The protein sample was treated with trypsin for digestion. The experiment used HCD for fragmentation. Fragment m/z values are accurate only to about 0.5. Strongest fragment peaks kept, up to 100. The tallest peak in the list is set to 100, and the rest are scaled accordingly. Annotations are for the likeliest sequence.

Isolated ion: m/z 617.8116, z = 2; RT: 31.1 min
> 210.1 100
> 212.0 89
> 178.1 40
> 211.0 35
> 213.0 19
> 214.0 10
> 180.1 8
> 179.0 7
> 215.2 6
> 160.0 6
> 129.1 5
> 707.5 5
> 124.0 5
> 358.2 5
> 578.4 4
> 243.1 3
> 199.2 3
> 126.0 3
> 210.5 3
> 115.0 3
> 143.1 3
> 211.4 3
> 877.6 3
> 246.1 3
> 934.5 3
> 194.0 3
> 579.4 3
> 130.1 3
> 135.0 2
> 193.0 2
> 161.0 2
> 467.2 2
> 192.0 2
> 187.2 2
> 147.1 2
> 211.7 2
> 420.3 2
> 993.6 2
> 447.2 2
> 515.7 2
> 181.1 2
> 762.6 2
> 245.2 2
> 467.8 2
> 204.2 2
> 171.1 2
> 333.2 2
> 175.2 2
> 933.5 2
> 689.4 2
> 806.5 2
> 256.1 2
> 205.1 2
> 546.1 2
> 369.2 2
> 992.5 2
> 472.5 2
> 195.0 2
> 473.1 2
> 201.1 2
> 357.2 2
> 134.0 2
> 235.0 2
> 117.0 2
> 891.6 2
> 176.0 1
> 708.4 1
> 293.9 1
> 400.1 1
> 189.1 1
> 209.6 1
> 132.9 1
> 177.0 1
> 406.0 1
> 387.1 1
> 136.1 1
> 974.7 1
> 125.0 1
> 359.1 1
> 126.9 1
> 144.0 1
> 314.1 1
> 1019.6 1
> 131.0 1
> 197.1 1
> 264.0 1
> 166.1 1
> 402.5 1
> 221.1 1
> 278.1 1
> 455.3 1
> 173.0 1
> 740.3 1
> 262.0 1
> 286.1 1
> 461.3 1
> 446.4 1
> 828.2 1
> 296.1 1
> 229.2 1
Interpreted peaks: y1 147.1, y2 246.1, y4 420.3, y6 578.4, y7 707.5, y9 877.6, b2 243.1, b3 358.2, y1-H2O 129.1, b3+i 359.1, y7+i 708.4
Best candidate: LEDAVEGTSSVK [good, 90%]
Elemental formula: C51H87N13O22
Calculated mass: 1233.6089 Da
Error: -0.2 ppm
Bond coverage: 7 of 11
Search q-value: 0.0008
Stretches of unproven order: L1-E2, A4-V5, G7-T8